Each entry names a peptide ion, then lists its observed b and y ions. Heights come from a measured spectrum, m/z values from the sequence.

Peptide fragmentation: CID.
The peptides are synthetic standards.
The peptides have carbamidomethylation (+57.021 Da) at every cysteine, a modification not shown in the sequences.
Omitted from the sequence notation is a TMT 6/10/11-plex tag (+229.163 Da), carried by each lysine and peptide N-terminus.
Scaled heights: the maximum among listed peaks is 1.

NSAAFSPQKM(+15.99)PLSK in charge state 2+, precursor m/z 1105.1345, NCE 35
344.2131 -> 0.080 = b1
376.2757 -> 0.240 = y1
431.2452 -> 0.160 = b2
463.3078 -> 0.320 = y2
502.2823 -> 0.320 = b3
573.3194 -> 0.440 = b4
673.4446 -> 0.720 = y4
695.3982 -> 0.080 = b9^2+
701.9282 -> 0.080 = y8^2+
720.3878 -> 0.920 = b5
745.4443 -> 0.160 = y9^2+
768.9159 -> 0.080 = b10^2+
807.4199 -> 1.000 = b6
817.4423 -> 0.080 = b11^2+
818.9785 -> 0.120 = y10^2+
820.4800 -> 0.320 = y5
854.4970 -> 0.240 = y11^2+
873.9843 -> 0.160 = b12^2+
890.0156 -> 0.040 = y12^2+
917.5003 -> 0.160 = b13^2+
933.5316 -> 0.200 = y13^2+
1032.5311 -> 0.440 = b8
1177.7379 -> 0.040 = y6
1305.7965 -> 0.080 = y7
1389.7891 -> 0.560 = b9
1402.8492 -> 0.760 = y8
1489.8812 -> 0.560 = y9
1536.8245 -> 0.400 = b10
1636.9497 -> 0.120 = y10
1707.9868 -> 0.080 = y11
1746.9613 -> 0.160 = b12
1779.0239 -> 0.120 = y12
1833.9933 -> 0.200 = b13
1866.0559 -> 0.080 = y13

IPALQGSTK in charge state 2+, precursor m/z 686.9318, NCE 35
343.2543 -> 0.360 = b1
376.2757 -> 0.100 = y1
431.7634 -> 0.010 = y6^2+
477.3234 -> 0.040 = y2
511.3441 -> 0.030 = b3
515.8083 -> 0.140 = y8^2+
564.3555 -> 0.040 = y3
621.3769 -> 0.170 = y4
624.4282 -> 0.060 = b4
749.4355 -> 0.080 = y5
752.4868 -> 0.050 = b5
809.5082 -> 0.010 = b6
862.5195 -> 0.040 = y6
933.5566 -> 0.020 = y7
997.5880 -> 0.040 = b8
1030.6094 -> 1.000 = y8

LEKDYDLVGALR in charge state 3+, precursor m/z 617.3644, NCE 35
175.1190 -> 0.020 = y1
258.1686 -> 0.100 = y5^2+
288.2030 -> 0.960 = y2
314.7107 -> 0.400 = y6^2+
343.2543 -> 0.150 = b1
359.2401 -> 0.160 = y3
372.2242 -> 0.080 = y7^2+
416.2616 -> 0.070 = y4
453.7558 -> 0.020 = y8^2+
472.2969 -> 0.100 = b2
511.2693 -> 0.020 = y9^2+
515.3300 -> 0.660 = y5
554.3262 -> 0.010 = b5^2+
611.8396 -> 0.460 = b6^2+
628.4141 -> 0.740 = y6
717.9159 -> 0.010 = b8^2+
743.4410 -> 0.380 = y7
746.4266 -> 1.000 = b9^2+
754.4196 -> 0.230 = y11^2+
829.5547 -> 0.030 = b3
838.4872 -> 0.240 = b11^2+
1107.6450 -> 0.040 = b5
1222.6720 -> 0.060 = b6
1335.7560 -> 0.020 = b7

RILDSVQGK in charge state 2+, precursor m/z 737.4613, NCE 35
376.2757 -> 0.070 = y1
386.2713 -> 0.060 = b1
433.2972 -> 0.100 = y2
499.3554 -> 0.020 = b2
544.8293 -> 0.010 = y8^2+
561.3558 -> 0.100 = y3
612.4395 -> 0.070 = b3
660.4242 -> 0.090 = y4
727.4664 -> 0.830 = b4
747.4562 -> 1.000 = y5
814.4984 -> 0.020 = b5
862.4832 -> 0.070 = y6
913.5668 -> 0.020 = b6
975.5672 -> 0.040 = y7
1041.6254 -> 0.050 = b7
1088.6512 -> 0.090 = y8
1098.6469 -> 0.030 = b8

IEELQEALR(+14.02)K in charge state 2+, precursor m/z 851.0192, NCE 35
343.2543 -> 0.260 = b1
376.2757 -> 0.630 = y1
430.2818 -> 0.020 = y5^2+
472.2969 -> 0.420 = b2
494.3111 -> 0.020 = y6^2+
546.3925 -> 0.120 = y2
550.8531 -> 0.210 = y7^2+
601.3395 -> 0.680 = b3
615.3744 -> 0.280 = y8^2+
659.4766 -> 0.100 = y3
663.3849 -> 0.110 = b9^2+
679.8957 -> 0.130 = y9^2+
714.4235 -> 0.340 = b4
730.5137 -> 0.690 = y4
842.4821 -> 1.000 = b5
859.5563 -> 0.170 = y5
971.5247 -> 0.640 = b6
987.6149 -> 0.310 = y6
1042.5618 -> 0.330 = b7
1100.6989 -> 0.510 = y7
1155.6459 -> 0.300 = b8
1229.7415 -> 0.390 = y8
1325.7626 -> 0.210 = b9
1358.7841 -> 0.540 = y9

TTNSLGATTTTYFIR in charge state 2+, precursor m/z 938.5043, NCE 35
288.2030 -> 0.012 = y2
331.2179 -> 0.110 = b1
432.2656 -> 0.098 = b2
435.2714 -> 0.061 = y3
501.7664 -> 0.012 = y8^2+
546.3085 -> 0.219 = b3
598.3348 -> 0.085 = y4
622.3377 -> 0.159 = y11^2+
633.3405 -> 0.476 = b4
699.3824 -> 0.110 = y5
746.4246 -> 0.415 = b5
800.4301 -> 0.122 = y6
803.4460 -> 0.366 = b6
874.4832 -> 0.439 = b7
901.4778 -> 0.207 = y7
975.5308 -> 0.232 = b8
1002.5255 -> 0.329 = y8
1073.5626 -> 0.219 = y9
1076.5785 -> 0.110 = b9
1130.5841 -> 1.000 = y10
1177.6262 -> 0.085 = b10
1243.6681 -> 0.366 = y11
1278.6738 -> 0.085 = b11
1330.7002 -> 0.293 = y12
1441.7372 -> 0.073 = b12
1444.7430 -> 0.232 = y13
1545.7908 -> 0.342 = y14
1588.8057 -> 0.122 = b13
1701.8896 -> 0.146 = b14

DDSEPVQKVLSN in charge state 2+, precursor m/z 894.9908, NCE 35
345.1971 -> 0.089 = b1
459.2845 -> 0.018 = y6^2+
460.2241 -> 0.393 = b2
547.2561 -> 0.107 = b3
665.3824 -> 0.089 = y10^2+
676.2987 -> 0.428 = b4
679.3718 -> 0.447 = b8^2+
722.8959 -> 0.036 = y11^2+
728.9060 -> 0.464 = b9^2+
773.3515 -> 0.036 = b5
785.4481 -> 0.786 = b10^2+
789.5032 -> 0.089 = y5
828.9641 -> 1.000 = b11^2+
872.4199 -> 0.214 = b6
917.5618 -> 0.036 = y6
1000.4785 -> 0.089 = b7
1016.6302 -> 0.018 = y7
1113.6830 -> 0.286 = y8
1242.7255 -> 0.018 = y9
1329.7576 -> 0.143 = y10
1444.7845 -> 0.054 = y11

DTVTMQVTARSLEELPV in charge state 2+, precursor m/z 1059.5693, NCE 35
345.1971 -> 0.090 = b1
446.2448 -> 0.050 = b2
545.3132 -> 0.030 = b3
557.8088 -> 0.010 = y10^2+
646.3609 -> 0.030 = b4
666.8608 -> 0.010 = b10^2+
671.3723 -> 0.020 = y12^2+
699.3923 -> 0.040 = y6
710.3768 -> 0.020 = b11^2+
736.8925 -> 0.020 = y13^2+
766.9188 -> 0.050 = b12^2+
777.4014 -> 0.030 = b5
786.4244 -> 0.040 = y7
787.4163 -> 0.020 = y14^2+
831.4401 -> 0.150 = b13^2+
836.9506 -> 0.020 = y15^2+
887.4744 -> 0.090 = y16^2+
895.9614 -> 0.730 = b14^2+
905.4600 -> 0.030 = b6
942.5255 -> 0.620 = y8
952.5035 -> 1.000 = b15^2+
1001.0298 -> 0.310 = b16^2+
1004.5284 -> 0.050 = b7
1013.5626 -> 0.060 = y9
1105.5760 -> 0.020 = b8
1114.6102 -> 0.040 = y10
1176.6132 -> 0.010 = b9
1213.6787 -> 0.030 = y11
1332.7144 -> 0.010 = b10
1341.7373 -> 0.030 = y12
1472.7777 -> 0.030 = y13
1573.8254 -> 0.020 = y14
1661.8730 -> 0.020 = b13
1773.9415 -> 0.050 = y16
1790.9155 -> 0.020 = b14
1903.9996 -> 0.030 = b15

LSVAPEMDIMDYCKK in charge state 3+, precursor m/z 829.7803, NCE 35
343.2543 -> 0.150 = b1
367.2704 -> 0.010 = y2^2+
376.2757 -> 0.130 = y1
430.2863 -> 0.160 = b2
447.2858 -> 0.040 = y3^2+
529.3547 -> 1.000 = b3
586.3309 -> 0.160 = y5^2+
600.3918 -> 0.530 = b4
651.8511 -> 0.050 = y6^2+
697.4446 -> 0.020 = b5
708.3932 -> 0.790 = y7^2+
733.5336 -> 0.070 = y2
765.9067 -> 0.060 = y8^2+
893.5643 -> 0.110 = y3
895.9482 -> 0.030 = y10^2+
944.4746 -> 0.820 = y11^2+
957.5276 -> 0.040 = b7
979.9932 -> 0.430 = y12^2+
1029.5273 -> 0.160 = y13^2+
1056.6276 -> 0.250 = y4
1072.5546 -> 0.680 = b8
1171.6545 -> 0.130 = y5
1185.6387 -> 0.060 = b9
1302.6951 -> 0.080 = y6
1316.6792 -> 0.040 = b10
1415.7791 -> 0.030 = y7
1431.7061 -> 0.350 = b11
1530.8060 -> 0.030 = y8
1594.7694 -> 0.010 = b12
1754.8000 -> 0.010 = b13
1887.9419 -> 0.040 = y11